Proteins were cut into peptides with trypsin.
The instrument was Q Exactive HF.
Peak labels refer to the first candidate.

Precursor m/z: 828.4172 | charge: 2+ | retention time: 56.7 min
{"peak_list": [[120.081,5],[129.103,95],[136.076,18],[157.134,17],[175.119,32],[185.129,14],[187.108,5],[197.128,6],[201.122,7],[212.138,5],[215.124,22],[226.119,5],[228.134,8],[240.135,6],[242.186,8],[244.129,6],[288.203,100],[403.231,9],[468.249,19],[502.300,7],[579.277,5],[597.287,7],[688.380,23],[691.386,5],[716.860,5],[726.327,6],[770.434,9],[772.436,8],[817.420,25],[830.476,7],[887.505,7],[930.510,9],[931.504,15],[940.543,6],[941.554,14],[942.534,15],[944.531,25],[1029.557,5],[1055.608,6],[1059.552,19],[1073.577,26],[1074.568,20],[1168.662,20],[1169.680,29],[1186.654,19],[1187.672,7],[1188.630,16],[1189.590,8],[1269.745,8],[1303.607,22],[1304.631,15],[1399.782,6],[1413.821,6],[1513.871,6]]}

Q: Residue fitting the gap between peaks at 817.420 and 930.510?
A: Observed difference: 113.090. Matching residue: leucine or isoleucine (L/I). Residue mass: 113.084.

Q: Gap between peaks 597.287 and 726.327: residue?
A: The gap equals 129.040 and corresponds to glutamate (E), which has a residue mass of 129.043.

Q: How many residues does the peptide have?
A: The peptide has 13 residues.

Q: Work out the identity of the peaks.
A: y1 (175.119), y2 (288.203), y3 (403.231), y4 (502.300), y5 (688.380), y6 (817.420), y7 (930.510), y8 (1059.552), y10 (1303.607), b4 (468.249), b5 (597.287), b6 (726.327), b5-H2O (579.277), a2 (197.128)

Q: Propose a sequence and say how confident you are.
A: (pyro)-QIKDEEIEWVDLR
Chance of being right: 0.99

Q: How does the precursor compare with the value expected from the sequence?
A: Calculated m/z 828.4174 implies an error of -0.2 ppm.

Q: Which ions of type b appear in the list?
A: b4, b5 and b6.

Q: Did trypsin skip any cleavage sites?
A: 1 found, after K3.